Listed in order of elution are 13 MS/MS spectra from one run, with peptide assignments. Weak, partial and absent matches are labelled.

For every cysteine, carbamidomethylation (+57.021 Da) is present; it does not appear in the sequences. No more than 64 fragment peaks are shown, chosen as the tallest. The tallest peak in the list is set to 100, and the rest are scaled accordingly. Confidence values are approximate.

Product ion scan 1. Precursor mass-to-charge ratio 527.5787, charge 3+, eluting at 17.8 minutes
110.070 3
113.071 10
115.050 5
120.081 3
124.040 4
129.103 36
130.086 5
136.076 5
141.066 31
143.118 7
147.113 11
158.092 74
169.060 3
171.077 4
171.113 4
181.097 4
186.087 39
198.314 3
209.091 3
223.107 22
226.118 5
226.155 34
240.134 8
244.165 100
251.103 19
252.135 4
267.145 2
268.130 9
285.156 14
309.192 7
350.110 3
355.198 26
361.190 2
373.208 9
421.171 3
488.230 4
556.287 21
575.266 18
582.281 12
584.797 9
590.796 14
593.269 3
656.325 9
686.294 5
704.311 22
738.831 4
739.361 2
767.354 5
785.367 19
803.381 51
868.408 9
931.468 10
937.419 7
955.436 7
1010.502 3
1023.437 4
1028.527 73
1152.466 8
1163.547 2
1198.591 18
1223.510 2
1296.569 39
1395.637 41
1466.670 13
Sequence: NAVST[Phospho]PKVESDEPK
Chance of being right: 0.95
Other possibilities: none
Modified residues: phosphorylation on T5
Mass error: +0.8 ppm
Intensity explained: 75%
Species: Sordaria macrospora
Order taken from the database: S4-T5
Fragment annotation:
- 129.103: y_1-H2O
- 130.086: y_1-NH3
- 143.118: int(AV-CO)
- 147.113: y_1
- 158.092: a_2
- 169.060: b_2-NH3
- 171.113: int(AV)
- 186.087: b_2
- 226.155: y_2-H2O
- 244.165: y_2
- 267.145: b_3-H2O
- 268.130: b_3-NH3
- 285.156: b_3
- 355.198: y_3-H2O
- 373.208: y_3
- 488.230: y_4
- 556.287: y_10-H3PO4++
- 575.266: y_5
- 656.325: int(PKVESD)
- 686.294: y_6-H2O
- 704.311: y_6
- 785.367: y_7-H2O
- 803.381: y_7
- 931.468: y_8
- 1010.502: y_9-H2O
- 1028.527: y_9
- 1198.591: y_11-H3PO4
- 1296.569: y_11
- 1395.637: y_12
- 1466.670: y_13

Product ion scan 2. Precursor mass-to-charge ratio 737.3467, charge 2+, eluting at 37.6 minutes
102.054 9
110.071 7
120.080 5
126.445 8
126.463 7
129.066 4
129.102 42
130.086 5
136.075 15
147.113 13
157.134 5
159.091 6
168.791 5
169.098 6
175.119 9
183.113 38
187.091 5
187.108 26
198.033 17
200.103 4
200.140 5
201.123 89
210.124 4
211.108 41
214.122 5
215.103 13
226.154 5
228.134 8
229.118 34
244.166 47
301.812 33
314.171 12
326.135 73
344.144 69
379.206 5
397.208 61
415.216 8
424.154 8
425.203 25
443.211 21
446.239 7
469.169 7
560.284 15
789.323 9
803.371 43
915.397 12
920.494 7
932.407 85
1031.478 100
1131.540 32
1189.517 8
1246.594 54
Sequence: EVDVVENENW[Oxidation]PK
Chance of being right: 0.75
Other possibilities: none
Fragment annotation:
- 102.054: a_1
- 129.102: y_1-H2O
- 130.086: y_1-NH3
- 147.113: y_1
- 159.091: imm W
- 187.108: int(VD-CO)
- 201.123: a_2
- 211.108: b_2-H2O
- 215.103: int(VD)
- 226.154: y_2-H2O
- 229.118: b_2
- 244.166: y_2
- 314.171: int(VDV)
- 326.135: b_3-H2O
- 344.144: b_3
- 415.216: a_4
- 425.203: b_4-H2O
- 443.211: b_4
- 446.239: y_3
- 560.284: y_4
- 803.371: y_6
- 932.407: y_7
- 1031.478: y_8

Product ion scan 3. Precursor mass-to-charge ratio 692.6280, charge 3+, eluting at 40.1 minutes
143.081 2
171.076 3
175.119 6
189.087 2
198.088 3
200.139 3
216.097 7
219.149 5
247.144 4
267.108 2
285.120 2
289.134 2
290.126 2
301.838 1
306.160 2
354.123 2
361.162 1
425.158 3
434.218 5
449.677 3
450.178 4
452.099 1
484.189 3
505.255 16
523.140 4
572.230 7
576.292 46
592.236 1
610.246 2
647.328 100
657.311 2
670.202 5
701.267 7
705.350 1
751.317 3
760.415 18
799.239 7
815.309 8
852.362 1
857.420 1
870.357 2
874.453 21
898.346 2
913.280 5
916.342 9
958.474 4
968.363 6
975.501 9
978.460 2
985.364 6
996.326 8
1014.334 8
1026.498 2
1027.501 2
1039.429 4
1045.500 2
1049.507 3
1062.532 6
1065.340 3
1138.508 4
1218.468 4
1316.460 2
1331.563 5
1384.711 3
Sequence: S[Phospho]HM[Oxidation]AFENTSTNIAAAQMR
Chance of being right: 0.90
Other possibilities: none
Modified residues: phosphorylation on S1 and oxidation on M3
Mass error: +1.0 ppm
Intensity explained: 79%
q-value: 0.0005
Species: Sordaria macrospora
Order taken from the database: S1-M3
Fragment annotation:
- 143.081: int(AA)
- 171.076: int(TS-H2O)
- 175.119: y_1
- 189.087: int(TS)
- 198.088: int(NT-H2O)
- 216.097: int(NT)
- 289.134: y_2-NH3
- 306.160: y_2
- 354.123: b_3-H3PO4
- 425.158: b_4-H3PO4
- 434.218: y_3
- 452.099: b_3
- 505.255: y_4
- 523.140: b_4
- 572.230: b_5-H3PO4
- 576.292: y_5
- 647.328: y_6
- 670.202: b_5
- 701.267: b_6-H3PO4
- 760.415: y_7
- 799.239: b_6
- 815.309: b_7-H3PO4
- 857.420: y_8-NH3
- 874.453: y_8
- 913.280: b_7
- 958.474: y_9-NH3
- 975.501: y_9
- 996.326: b_8-H2O
- 1014.334: b_8
- 1045.500: y_10-NH3
- 1062.532: y_10
- 1218.468: b_11-H3PO4
- 1316.460: b_11
- 1331.563: b_12-H3PO4

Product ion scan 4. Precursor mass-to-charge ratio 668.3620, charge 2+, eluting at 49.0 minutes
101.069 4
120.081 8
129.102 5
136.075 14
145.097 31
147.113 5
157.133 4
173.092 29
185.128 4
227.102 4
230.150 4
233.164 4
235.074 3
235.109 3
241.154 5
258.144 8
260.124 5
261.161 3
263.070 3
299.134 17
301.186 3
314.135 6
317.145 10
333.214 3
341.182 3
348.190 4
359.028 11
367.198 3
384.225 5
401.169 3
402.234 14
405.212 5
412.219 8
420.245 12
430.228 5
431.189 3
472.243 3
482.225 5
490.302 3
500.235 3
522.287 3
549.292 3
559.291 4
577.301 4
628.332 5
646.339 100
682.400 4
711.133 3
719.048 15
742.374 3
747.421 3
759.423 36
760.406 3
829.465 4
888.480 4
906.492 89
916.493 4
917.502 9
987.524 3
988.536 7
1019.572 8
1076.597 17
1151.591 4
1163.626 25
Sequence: no peptide assigned

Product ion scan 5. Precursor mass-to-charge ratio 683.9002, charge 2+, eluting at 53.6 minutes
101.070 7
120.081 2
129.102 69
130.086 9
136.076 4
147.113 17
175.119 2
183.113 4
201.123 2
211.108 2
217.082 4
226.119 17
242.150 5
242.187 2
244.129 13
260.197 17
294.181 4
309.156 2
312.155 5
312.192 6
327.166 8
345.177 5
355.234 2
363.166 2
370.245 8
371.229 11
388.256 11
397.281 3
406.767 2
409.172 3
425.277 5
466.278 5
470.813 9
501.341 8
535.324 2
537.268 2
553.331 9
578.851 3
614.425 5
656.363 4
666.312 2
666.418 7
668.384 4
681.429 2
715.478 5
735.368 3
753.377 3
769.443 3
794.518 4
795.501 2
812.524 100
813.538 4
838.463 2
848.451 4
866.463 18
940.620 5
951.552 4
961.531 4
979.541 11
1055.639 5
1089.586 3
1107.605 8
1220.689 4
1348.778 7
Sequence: [Glu->pyro-Glu]-EVTDKPTLIQLK
Chance of being right: 0.70
Other possibilities: none
Fragment annotation:
- 101.070: imm Q
- 129.102: y_1-H2O
- 130.086: y_1-NH3
- 147.113: y_1
- 183.113: a_2
- 201.123: int(VT)
- 211.108: b_2
- 217.082: int(TD)
- 242.150: int(IQ)
- 242.187: y_2-H2O
- 244.129: int(DK)
- 260.197: y_2
- 294.181: int(PTL-H2O)
- 312.155: b_3
- 312.192: int(PTL)
- 327.166: int(TDK-H2O)
- 345.177: int(TDK)
- 355.234: int(LIQ)
- 370.245: y_3-H2O
- 371.229: y_3-NH3
- 388.256: y_3
- 406.767: y_7++
- 409.172: b_4-H2O
- 425.277: int(PTLI)
- 470.813: y_8++
- 501.341: y_4
- 537.268: b_5-H2O
- 553.331: int(PTLIQ)
- 578.851: y_10++
- 614.425: y_5
- 666.418: int(PTLIQL)
- 715.478: y_6
- 735.368: b_7-H2O
- 753.377: b_7
- 794.518: y_7-H2O
- 795.501: y_7-NH3
- 812.524: y_7
- 838.463: a_8
- 848.451: b_8-H2O
- 866.463: b_8
- 940.620: y_8
- 951.552: a_9
- 961.531: b_9-H2O
- 979.541: b_9
- 1055.639: y_9
- 1089.586: b_10-H2O
- 1107.605: b_10
- 1220.689: b_11

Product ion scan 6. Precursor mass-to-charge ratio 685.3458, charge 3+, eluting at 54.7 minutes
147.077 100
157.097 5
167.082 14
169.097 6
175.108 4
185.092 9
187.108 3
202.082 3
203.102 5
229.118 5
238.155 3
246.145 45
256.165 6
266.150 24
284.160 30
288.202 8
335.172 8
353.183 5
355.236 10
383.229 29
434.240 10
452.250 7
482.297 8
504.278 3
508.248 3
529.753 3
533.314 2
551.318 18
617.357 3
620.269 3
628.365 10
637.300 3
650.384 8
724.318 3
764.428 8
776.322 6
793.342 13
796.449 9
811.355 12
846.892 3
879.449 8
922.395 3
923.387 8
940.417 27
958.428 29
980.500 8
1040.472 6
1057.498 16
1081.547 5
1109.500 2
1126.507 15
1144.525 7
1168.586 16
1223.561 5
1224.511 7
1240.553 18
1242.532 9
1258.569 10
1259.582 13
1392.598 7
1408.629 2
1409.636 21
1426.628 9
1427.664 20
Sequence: QLHEESSFVSNPAPSVVVQ
Chance of being right: 0.99
Other possibilities: none
Modified residues: none
Mass error: +1.9 ppm
Intensity explained: 75%
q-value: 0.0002
Species: Sordaria macrospora
Order taken from the database: Q1-E4, P12-A13, P14-V17
Fragment annotation:
- 147.077: y_1
- 157.097: int(PS-CO)
- 167.082: int(PS-H2O)
- 169.097: int(PA)
- 185.092: int(PS)
- 187.108: int(VS)
- 202.082: int(SN)
- 229.118: y_2-NH3
- 246.145: y_2
- 266.150: int(PAP)
- 284.160: int(PSV)
- 353.183: int(PAPS)
- 383.229: int(PSVV)
- 452.250: int(PAPSV)
- 482.297: int(PSVVV)
- 508.248: b_4
- 551.318: int(PAPSVV)
- 620.269: b_5-NH3
- 628.365: y_6
- 637.300: b_5
- 724.318: b_6
- 793.342: b_7-H2O
- 796.449: y_8
- 811.355: b_7
- 846.892: b_16-NH3++
- 940.417: b_8-H2O
- 958.428: b_8
- 980.500: y_10-NH3
- 1040.472: b_9-NH3
- 1057.498: b_9
- 1126.507: b_10-H2O
- 1144.525: b_10
- 1240.553: b_11-H2O
- 1258.569: b_11
- 1259.582: b_11 isotope
- 1408.629: b_13-H2O
- 1409.636: b_13-NH3

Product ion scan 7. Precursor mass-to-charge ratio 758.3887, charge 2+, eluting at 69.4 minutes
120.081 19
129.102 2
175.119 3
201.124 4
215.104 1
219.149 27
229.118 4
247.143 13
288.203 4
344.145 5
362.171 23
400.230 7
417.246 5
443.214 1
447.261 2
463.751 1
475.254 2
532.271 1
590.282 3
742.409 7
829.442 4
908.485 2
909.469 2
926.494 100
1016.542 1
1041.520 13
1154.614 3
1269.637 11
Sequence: FVDLDPSPIDEIR
Chance of being right: 0.99
Other possibilities: none
Modified residues: none
Mass error: +0.8 ppm
Intensity explained: 96%
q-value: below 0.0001
Species: Sordaria macrospora
Order taken from the database: F1-V2, P8-I9
Fragment annotation:
- 120.081: imm F
- 175.119: y_1
- 201.124: int(DL-CO)
- 215.104: int(VD)
- 219.149: a_2
- 229.118: int(DL)
- 247.143: b_2
- 288.203: y_2
- 344.145: int(DLD)
- 362.171: b_3
- 417.246: y_3
- 443.214: int(VDLD)
- 447.261: a_4
- 463.751: y_8++
- 475.254: b_4
- 532.271: y_4
- 590.282: b_5
- 742.409: y_6
- 829.442: y_7
- 908.485: y_8-H2O
- 909.469: y_8-NH3
- 926.494: y_8
- 1041.520: y_9
- 1154.614: y_10
- 1269.637: y_11

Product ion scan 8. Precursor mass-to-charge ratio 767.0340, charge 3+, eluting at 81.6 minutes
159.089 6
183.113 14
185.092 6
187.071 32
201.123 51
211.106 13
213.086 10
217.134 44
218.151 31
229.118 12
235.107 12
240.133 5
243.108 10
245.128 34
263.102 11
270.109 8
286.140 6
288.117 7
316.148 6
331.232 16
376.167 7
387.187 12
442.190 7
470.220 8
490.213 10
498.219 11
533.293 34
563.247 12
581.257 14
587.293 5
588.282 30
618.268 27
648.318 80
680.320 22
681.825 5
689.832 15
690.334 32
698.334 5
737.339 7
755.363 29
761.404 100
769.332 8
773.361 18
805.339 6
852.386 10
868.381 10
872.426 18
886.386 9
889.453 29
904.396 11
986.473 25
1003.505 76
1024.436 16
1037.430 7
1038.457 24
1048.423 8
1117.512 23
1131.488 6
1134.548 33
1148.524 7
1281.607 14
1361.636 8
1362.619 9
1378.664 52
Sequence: EVGETTVGM[Oxidation]PFMNQLDSDIAK selected as M+1
Chance of being right: 0.90
Other possibilities: none
Modified residues: oxidation on M9
Intensity explained: 75%
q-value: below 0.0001
Species: Sordaria macrospora
Order taken from the database: E1-V2, E4-G8, S17-D18, A20-K21
Fragment annotation:
- 187.071: int(GE)
- 201.123: a_2
- 211.106: b_2-H2O
- 217.134: int(PF-CO)
- 218.151: y_2
- 229.118: b_2
- 243.108: int(NQ)
- 245.128: int(PF)
- 270.109: int(GET-H2O)
- 286.140: b_3
- 288.117: int(GET)
- 316.148: y_6-NH3++
- 331.232: y_3
- 376.167: int(PFM)
- 387.187: int(VGET)
- 490.213: int(PFMN)
- 498.219: b_5-H2O
- 533.293: y_5
- 618.268: int(PFMNQ)
- 648.318: y_6
- 689.832: y_12++
- 690.334: y_12++ isotope
- 698.334: b_7-H2O
- 755.363: b_8-H2O
- 761.404: y_7
- 773.361: b_8
- 872.426: y_8-NH3
- 889.453: y_8
- 986.473: y_9-NH3
- 1003.505: y_9
- 1117.512: y_10-NH3
- 1134.548: y_10
- 1281.607: y_11
- 1361.636: y_12-NH3
- 1378.664: y_12

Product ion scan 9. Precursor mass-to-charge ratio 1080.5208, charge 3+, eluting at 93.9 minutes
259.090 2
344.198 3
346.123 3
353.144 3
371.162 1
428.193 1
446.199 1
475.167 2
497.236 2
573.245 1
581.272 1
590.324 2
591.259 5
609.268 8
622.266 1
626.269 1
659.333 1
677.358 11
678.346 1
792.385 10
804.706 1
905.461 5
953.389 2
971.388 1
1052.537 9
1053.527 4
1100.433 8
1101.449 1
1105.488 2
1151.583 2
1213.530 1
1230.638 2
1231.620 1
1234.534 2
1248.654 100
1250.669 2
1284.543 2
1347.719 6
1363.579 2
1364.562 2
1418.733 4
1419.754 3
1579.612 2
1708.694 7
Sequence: GVGMTYPDGQVEESEEIAVPVFLDSGGTLSR
Chance of being right: 0.90
Other possibilities: none
Modified residues: none
Mass error: +2.0 ppm
Intensity explained: 82%
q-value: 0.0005
Species: Sordaria macrospora
Order taken from the database: G1-T5, P7-V11, S14-E16, I17-A18, G26-R31
Fragment annotation:
- 259.090: int(EE)
- 344.198: int(PVF)
- 346.123: int(EES)
- 428.193: b_5-H2O
- 446.199: b_5
- 475.167: int(EESE)
- 497.236: int(PDGQV)
- 581.272: a_6
- 590.324: y_6
- 591.259: b_6-H2O
- 609.268: b_6
- 659.333: int(PVFLDS)
- 677.358: y_7
- 792.385: y_8
- 905.461: y_9
- 1052.537: y_10
- 1105.488: b_11
- 1151.583: y_11
- 1230.638: y_12-H2O
- 1231.620: y_12-NH3
- 1234.534: b_12
- 1248.654: y_12
- 1347.719: y_13
- 1363.579: b_13
- 1708.694: b_16

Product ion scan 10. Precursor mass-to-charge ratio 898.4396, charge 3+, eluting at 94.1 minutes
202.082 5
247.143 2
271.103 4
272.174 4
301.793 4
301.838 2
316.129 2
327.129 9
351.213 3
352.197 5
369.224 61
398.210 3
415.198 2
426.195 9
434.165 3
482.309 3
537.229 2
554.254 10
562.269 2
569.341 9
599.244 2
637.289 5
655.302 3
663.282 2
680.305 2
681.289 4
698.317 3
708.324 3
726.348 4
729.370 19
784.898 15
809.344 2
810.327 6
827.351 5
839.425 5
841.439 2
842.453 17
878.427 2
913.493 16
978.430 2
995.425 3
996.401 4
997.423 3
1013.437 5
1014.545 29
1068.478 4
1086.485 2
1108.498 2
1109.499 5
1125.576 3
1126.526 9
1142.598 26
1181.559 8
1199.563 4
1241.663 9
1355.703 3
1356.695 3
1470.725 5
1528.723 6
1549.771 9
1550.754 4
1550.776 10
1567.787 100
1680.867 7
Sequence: NSSYFVEWIPNN[Deamidated]VQTALCSIPPR
Chance of being right: 0.70
Other possibilities: NSSYFVEWIPN[Deamidated]NVQTALCSIPPR [0.30]
Fragment annotation under the best match:
- 202.082: b_2
- 247.143: int(FV)
- 271.103: b_3-H2O
- 272.174: y_2
- 316.129: int(EW)
- 327.129: int(PNN[Deamidated])
- 351.213: y_3-H2O
- 352.197: y_3-NH3
- 369.224: y_3
- 415.198: int(VEW)
- 426.195: int(PNN[Deamidated]V)
- 434.165: b_4-H2O
- 482.309: y_4
- 554.254: int(PNN[Deamidated]VQ)
- 562.269: int(FVEW)
- 569.341: y_5
- 599.244: b_5
- 655.302: int(PNN[Deamidated]VQT)
- 680.305: b_6-H2O
- 681.289: b_6-NH3
- 698.317: b_6
- 729.370: y_6
- 809.344: b_7-H2O
- 810.327: b_7-NH3
- 827.351: b_7
- 842.453: y_7
- 913.493: y_8
- 995.425: b_8-H2O
- 996.401: b_8-NH3
- 1013.437: b_8
- 1014.545: y_9
- 1108.498: b_9-H2O
- 1109.499: b_9-NH3
- 1125.576: y_10-NH3
- 1126.526: b_9
- 1142.598: y_10
- 1241.663: y_11
- 1356.695: y_12
- 1470.725: y_13
- 1549.771: y_14-H2O
- 1550.754: y_14-NH3
- 1550.776: y_14-H2O isotope
- 1567.787: y_14
- 1680.867: y_15

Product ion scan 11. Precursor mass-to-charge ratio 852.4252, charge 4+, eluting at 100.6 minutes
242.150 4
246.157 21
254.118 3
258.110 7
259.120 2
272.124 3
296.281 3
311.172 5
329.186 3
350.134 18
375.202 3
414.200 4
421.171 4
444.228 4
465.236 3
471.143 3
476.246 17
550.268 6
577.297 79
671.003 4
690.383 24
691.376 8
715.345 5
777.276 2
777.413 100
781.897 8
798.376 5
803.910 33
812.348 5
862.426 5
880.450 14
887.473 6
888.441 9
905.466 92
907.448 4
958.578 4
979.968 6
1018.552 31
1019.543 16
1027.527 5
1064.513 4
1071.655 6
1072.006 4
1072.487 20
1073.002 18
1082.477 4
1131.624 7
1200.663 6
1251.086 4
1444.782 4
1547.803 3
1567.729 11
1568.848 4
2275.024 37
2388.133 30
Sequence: YGEAGVYGFLNHLNAHDVGQMLLQSITTEAR selected as M+2
Chance of being right: 0.80
Other possibilities: YGEAGVYGFLNHLN[Deamidated]AHDVGQMLLQSITTEAR selected as M+1 [0.05]
Species: Sordaria macrospora
Fragment annotation under the best match:
- 242.150: int(LQ)
- 246.157: y_2
- 258.110: int(GEA)
- 272.124: int(DVG)
- 350.134: b_3
- 375.202: y_3
- 421.171: b_4
- 444.228: y_8-H2O++
- 476.246: y_4
- 577.297: y_5
- 690.383: y_6
- 777.413: y_7
- 887.473: y_8-H2O
- 888.441: y_8-NH3
- 905.466: y_8
- 1018.552: y_9
- 1072.006: b_20++
- 1131.624: y_10

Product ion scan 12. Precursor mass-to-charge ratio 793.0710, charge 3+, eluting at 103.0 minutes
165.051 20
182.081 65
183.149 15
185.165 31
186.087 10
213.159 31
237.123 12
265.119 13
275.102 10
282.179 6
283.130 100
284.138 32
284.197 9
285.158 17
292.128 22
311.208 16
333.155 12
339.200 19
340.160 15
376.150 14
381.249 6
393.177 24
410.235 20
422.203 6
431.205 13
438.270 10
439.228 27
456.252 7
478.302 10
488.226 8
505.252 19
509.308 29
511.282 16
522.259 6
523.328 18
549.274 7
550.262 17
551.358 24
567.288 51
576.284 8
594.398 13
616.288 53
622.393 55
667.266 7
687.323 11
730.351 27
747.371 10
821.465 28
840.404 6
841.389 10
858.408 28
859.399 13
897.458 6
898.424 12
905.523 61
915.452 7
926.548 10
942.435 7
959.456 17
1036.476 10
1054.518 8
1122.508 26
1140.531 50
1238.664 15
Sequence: VLAGPIAPWFGQPGQGVQYQTY
Chance of being right: 0.90
Other possibilities: none
Modified residues: none
Mass error: +0.4 ppm
Intensity explained: 62%
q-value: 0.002
Species: Sordaria macrospora
Order taken from the database: V1-L2, G4-P5, P8-W9, F10-Q12, P13-Q15, G16-Q20
Fragment annotation:
- 182.081: y_1
- 185.165: a_2
- 186.087: int(GQ)
- 213.159: b_2
- 265.119: y_2-H2O
- 282.179: int(PIA)
- 283.130: y_2
- 284.138: int(PW)
- 284.197: b_3
- 285.158: int(QGV)
- 292.128: int(QY)
- 333.155: int(FGQ)
- 339.200: int(LAGP)
- 340.160: int(GQPG)
- 393.177: y_3-H2O
- 431.205: int(PWF)
- 438.270: b_5
- 439.228: int(PGQGV)
- 488.226: int(PWFG)
- 551.358: b_6
- 567.288: int(PGQGVQ)
- 594.398: a_7
- 616.288: int(PWFGQ)
- 622.393: b_7
- 858.408: y_7
- 905.523: b_9
- 1140.531: y_10

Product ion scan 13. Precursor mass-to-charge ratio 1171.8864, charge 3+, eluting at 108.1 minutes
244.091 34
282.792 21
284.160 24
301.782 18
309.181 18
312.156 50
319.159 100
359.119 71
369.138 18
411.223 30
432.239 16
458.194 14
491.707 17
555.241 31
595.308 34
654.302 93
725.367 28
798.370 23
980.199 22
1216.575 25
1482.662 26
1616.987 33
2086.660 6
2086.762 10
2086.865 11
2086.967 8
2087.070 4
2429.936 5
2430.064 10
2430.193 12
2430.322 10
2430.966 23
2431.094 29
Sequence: DQDPVVGSGEVPVFGVDMWEHAYYLQYLN[Deamidated]GK
Chance of being right: 0.80
Other possibilities: none
Fragment annotation:
- 244.091: b_2
- 312.156: int(DPV)
- 319.159: y_3
- 359.119: b_3
- 411.223: int(DPVV)
- 432.239: y_4
- 555.241: b_5
- 595.308: y_5
- 654.302: b_6
- 798.370: b_8
- 1216.575: y_10-NH3
- 1482.662: y_12-NH3
- 2431.094: y_20

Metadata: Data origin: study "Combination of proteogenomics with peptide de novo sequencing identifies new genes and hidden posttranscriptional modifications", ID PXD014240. The sample was prepared from Sordaria macrospora. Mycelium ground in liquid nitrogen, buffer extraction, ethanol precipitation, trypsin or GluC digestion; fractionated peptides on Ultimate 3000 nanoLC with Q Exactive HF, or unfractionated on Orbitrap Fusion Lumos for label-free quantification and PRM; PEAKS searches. Experimental condition: strain: R19027 (wild type); genotype: wild type; genome: PRJNA391581; material: mycelium; time: 7 days; medium: BMM liquid medium; method: trypsin digestion, pH 8. The proteins were cleaved with trypsin.